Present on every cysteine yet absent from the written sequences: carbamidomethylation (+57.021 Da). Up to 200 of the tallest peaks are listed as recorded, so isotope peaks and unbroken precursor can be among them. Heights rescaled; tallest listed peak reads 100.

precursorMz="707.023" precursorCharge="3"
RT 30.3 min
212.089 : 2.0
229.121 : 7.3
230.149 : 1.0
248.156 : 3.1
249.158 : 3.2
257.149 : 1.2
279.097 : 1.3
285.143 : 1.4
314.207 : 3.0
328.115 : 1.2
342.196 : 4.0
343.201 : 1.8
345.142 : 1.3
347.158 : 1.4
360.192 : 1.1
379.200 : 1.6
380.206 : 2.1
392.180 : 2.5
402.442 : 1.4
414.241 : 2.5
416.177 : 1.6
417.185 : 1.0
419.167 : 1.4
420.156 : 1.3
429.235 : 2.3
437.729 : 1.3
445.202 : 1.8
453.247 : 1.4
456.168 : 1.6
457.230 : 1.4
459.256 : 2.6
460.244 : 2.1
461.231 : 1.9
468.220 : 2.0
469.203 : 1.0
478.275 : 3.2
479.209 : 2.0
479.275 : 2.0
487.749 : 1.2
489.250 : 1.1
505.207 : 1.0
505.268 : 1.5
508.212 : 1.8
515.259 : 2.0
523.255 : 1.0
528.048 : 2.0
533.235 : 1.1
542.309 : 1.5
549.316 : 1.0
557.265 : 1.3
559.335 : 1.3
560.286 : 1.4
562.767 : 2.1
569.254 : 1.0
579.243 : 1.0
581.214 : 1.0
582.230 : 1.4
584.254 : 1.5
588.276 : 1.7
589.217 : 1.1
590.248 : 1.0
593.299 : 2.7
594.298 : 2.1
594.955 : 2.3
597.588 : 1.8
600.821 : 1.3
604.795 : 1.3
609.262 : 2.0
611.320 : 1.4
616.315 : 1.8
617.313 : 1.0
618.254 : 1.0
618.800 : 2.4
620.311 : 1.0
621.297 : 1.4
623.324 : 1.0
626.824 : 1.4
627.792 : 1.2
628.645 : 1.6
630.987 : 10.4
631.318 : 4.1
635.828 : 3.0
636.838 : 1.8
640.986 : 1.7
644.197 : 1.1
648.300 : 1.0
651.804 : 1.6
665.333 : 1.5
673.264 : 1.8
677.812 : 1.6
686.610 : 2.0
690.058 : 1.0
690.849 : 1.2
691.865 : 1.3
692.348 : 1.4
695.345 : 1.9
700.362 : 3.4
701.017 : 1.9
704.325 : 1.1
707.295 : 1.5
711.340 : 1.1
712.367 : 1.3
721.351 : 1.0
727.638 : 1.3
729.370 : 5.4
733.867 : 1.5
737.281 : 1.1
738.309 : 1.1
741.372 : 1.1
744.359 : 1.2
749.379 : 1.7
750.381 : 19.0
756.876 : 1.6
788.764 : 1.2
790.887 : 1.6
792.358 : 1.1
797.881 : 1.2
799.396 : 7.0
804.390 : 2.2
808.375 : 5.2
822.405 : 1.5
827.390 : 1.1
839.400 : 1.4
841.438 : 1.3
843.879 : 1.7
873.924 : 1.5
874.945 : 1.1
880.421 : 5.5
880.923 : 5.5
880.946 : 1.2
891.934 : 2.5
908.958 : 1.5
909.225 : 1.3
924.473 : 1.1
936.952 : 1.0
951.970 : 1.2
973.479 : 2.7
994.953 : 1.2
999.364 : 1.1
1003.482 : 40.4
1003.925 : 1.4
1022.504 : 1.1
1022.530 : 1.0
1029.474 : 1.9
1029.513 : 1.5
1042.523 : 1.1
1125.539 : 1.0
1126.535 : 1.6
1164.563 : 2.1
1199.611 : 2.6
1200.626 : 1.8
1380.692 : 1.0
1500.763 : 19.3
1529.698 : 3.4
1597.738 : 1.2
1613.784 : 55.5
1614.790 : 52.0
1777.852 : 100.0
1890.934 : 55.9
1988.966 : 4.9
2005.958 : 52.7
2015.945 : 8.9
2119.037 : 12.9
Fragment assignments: b2+ at 229.12, y2-H2O+ at 230.15, y2+ at 248.16, internal-YD at 279.10, a3+ at 314.21, b3+ at 342.20, b3+ 13C at 343.20, internal-DTQ at 345.14, y3+ at 379.20, internal-KNH at 380.21, internal-DIY at 392.18, internal-DTQA at 416.18, y7++ at 429.24, y4+ at 478.28, internal-KNHV at 479.28, b4+ at 505.27, y9++ at 515.26, y12-H2O++ at 626.82, y12++ at 635.83, y13-H2O++ at 690.85, prec-H2O+++ at 701.02, y6+ at 729.37, y14-H2O++ at 741.37, b14-NH3++ at 744.36, y14++ at 750.38, y16-H2O++ at 880.42, y16-H2O++ 13C at 880.92, y17-H2O++ at 936.95, y18++ at 1003.48, y9+ at 1029.51, y11+ at 1199.61, y13-H2O+ at 1380.69, y15-NH3+ at 1597.74, y16+ at 1777.85, y17+ at 1890.93, y18+ at 2005.96, prec+ at 2119.04
Proposed peptide: LDIYDTQAGLGDKNHVMTK 99%
PTMs: none; Molecular formula: C91H147N25O31S; Theoretical neutral mass: 2118.0416 Da; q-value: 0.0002; Protein match: TonB-dependent receptor (CCNA_00338, A0A0H3C5N1); Residues: 275-293; Observed mass: 2118.047 Da; Order taken from the database: T6-Q7, G9-L10, G11-D12, N14-H15, T18-K19

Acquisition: Taxonomy: Caulobacter vibrioides NA1000. The digest was prepared with trypsin. The instrument in this experiment was timsTOF Pro.